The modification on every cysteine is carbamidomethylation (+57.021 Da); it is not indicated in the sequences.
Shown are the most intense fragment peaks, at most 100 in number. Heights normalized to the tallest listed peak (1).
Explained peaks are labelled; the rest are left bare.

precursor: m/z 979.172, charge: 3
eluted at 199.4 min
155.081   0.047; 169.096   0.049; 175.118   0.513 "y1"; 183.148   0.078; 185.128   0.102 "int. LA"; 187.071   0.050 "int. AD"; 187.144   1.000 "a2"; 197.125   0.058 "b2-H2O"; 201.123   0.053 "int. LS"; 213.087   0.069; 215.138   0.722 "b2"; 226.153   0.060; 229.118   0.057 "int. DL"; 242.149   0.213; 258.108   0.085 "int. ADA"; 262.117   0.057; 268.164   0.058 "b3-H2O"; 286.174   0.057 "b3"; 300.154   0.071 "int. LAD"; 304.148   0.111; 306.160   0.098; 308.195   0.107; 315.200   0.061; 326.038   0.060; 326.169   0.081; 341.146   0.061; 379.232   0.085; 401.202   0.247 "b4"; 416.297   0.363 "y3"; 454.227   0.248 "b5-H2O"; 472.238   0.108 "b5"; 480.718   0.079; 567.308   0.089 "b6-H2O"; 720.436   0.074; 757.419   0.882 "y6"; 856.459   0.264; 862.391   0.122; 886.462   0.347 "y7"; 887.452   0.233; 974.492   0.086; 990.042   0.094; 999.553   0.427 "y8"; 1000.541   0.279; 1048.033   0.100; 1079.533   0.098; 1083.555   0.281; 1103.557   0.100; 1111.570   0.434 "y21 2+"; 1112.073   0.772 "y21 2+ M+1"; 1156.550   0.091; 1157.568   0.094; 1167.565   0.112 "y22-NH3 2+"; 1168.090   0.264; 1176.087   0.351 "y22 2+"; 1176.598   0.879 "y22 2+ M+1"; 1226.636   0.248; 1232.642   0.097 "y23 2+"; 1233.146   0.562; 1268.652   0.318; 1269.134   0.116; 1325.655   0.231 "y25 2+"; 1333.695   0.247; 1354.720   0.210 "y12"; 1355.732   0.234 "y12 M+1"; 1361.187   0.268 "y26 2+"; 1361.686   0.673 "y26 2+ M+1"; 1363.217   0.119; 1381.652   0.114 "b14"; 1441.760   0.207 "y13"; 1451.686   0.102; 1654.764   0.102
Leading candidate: TLADALEGADVFVGLSGANLLEPEDLKR plus a sodium ion in place of a proton (+21.982 Da), site not determined (highly likely, 90%)
Protein's organism: Pseudomonas aeruginosa

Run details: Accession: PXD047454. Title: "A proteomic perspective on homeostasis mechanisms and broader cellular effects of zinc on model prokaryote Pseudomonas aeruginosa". The sample was taken from Pseudomonas aeruginosa PAO1. Sample details: material: cells; medium: M9 minimal medium; time: 16 h (mid-log phase). Digest: trypsin. Mass spectrometer: Q Exactive.